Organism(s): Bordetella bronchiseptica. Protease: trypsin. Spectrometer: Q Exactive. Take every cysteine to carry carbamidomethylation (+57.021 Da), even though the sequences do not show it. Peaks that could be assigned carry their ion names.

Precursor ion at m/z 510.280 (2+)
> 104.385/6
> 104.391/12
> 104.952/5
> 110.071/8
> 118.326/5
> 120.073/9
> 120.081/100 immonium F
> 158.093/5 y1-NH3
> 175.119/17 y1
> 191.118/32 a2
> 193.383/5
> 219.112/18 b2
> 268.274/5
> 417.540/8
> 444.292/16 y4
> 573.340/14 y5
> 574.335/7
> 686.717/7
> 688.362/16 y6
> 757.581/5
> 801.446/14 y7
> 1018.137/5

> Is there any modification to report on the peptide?
Nope.

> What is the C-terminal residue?
Arginine, written R.

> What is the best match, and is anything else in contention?
FALDEGVLR
Reliability: almost certain, 99%
Competing matches: none